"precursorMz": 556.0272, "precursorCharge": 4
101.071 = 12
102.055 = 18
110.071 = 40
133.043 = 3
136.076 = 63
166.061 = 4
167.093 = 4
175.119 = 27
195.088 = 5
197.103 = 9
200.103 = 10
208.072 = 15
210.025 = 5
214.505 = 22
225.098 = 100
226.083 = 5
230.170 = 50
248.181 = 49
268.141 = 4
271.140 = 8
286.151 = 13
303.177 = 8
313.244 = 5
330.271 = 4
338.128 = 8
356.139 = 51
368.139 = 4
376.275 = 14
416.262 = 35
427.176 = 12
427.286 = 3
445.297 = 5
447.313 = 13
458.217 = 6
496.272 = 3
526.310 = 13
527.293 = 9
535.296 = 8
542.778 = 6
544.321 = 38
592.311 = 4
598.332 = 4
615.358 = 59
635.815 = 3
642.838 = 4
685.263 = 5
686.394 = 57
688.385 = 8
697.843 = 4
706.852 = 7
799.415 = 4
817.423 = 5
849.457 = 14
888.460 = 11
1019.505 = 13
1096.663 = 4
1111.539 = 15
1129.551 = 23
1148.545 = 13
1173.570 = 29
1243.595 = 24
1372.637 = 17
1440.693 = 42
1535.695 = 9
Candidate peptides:
1) SHMAEESK[TMT6plex]NEYAAQLQR (0.99)
PTMs: a TMT 6/10/11-plex tag on K8 | Calculated monoisotopic mass: 2220.0796 Da | Cleavages seen: 13 of 16 | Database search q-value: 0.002 | Protein: Cdc42-interacting protein 4 (TRIP10, Q15642) | Location: 180-196 | Taxon: Homo sapiens
Ions assigned:
101.071	Q immonium
102.055	E immonium
110.071	H immonium
136.076	Y immonium
175.119	y1
197.103	a2
200.103	int AQ
225.098	b2
230.170	tag ion
271.140	int AAQ
286.151	y2-NH3
303.177	y2
338.128	b3-H2O
356.139	b3
416.262	y3
427.176	b4
427.286	int SK[TMT6plex]-H2O
445.297	int SK[TMT6plex]
458.217	b10 3+
526.310	y4-H2O
527.293	y4-NH3
544.321	y4
598.332	y5-NH3
615.358	y5
685.263	b6
686.394	y6
688.385	int ESK[TMT6plex]N
849.457	y7
1111.539	b8-H2O
1129.551	b8
1243.595	b9
1372.637	b10
1535.695	b11

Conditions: Biological source: Homo sapiens. The peptides result from digestion with trypsin. Source instrument: Q Exactive HF-X. Fragment m/z values are singly charged equivalents where a charge could be assigned, and as recorded otherwise.